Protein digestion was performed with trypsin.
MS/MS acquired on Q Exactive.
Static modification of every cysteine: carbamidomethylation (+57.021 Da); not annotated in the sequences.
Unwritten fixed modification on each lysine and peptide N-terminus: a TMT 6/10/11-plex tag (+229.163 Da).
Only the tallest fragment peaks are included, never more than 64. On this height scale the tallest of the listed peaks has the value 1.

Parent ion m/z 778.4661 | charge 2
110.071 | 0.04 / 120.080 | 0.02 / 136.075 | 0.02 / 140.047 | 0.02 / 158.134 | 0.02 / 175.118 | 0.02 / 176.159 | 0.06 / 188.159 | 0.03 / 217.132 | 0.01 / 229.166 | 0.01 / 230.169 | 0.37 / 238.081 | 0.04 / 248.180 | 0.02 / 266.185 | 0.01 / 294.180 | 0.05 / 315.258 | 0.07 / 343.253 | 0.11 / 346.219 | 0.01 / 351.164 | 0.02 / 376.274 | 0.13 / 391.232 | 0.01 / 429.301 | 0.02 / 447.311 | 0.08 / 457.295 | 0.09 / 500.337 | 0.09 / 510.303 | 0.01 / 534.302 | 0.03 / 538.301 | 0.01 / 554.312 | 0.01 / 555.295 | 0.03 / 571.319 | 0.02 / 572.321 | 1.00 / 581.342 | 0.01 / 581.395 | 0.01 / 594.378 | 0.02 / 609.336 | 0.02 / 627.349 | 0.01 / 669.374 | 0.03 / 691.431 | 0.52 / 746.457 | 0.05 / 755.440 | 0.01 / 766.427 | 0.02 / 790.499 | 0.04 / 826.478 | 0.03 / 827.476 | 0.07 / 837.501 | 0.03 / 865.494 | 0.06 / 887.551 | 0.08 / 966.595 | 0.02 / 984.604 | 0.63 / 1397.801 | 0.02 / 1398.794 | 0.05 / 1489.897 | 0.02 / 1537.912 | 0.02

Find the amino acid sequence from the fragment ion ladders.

The precursor m/z of 778.4661 at charge 2+ translates to a neutral mass of 1554.918 Da.

y ladder (C-terminus first), start = water + proton (19.018):
y1 376.274: +357.256 = K(+229.16)
y2 447.311: +71.037 = A
y3 594.378: +147.067 = F
y4 691.431: +97.053 = P
y5 790.499: +99.068 = V
y6 887.551: +97.052 = P
y7 984.604: +97.053 = P
Delta (MH+ - last y): 571.32 = a gap that this step does not resolve

Series: b; read from: N-terminus; start: a proton (1.007):
b1 343.253: +342.246 = L/I with the terminal +229.16
b2 457.295: +114.042 = N
b3 572.321: +115.026 = D
b4 669.374: +97.053 = P
b5 766.427: +97.053 = P
b6 865.494: +99.067 = V

Peptide matched to the spectrum: LNDPPVPFAK, computed mass 1554.918 Da. The ladders do not distinguish L from I.

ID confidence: 0.99
Peak identities: immonium F at 120.080 | whole tag at 230.169 | internal PPV at 294.180 | a1 at 315.258 | b1 at 343.253 | y1 at 376.274 | internal PPVP at 391.232 | a2 at 429.301 | y2 at 447.311 | b2 at 457.295 | internal PPVPF at 538.301 | b3-H2O at 554.312 | b3-NH3 at 555.295 | b3 at 572.321 | y3 at 594.378 | internal PPVPFA at 609.336 | b4 at 669.374 | y4 at 691.431 | b5 at 766.427 | y5 at 790.499 | a6 at 837.501 | b6 at 865.494 | y6 at 887.551 | y7 at 984.604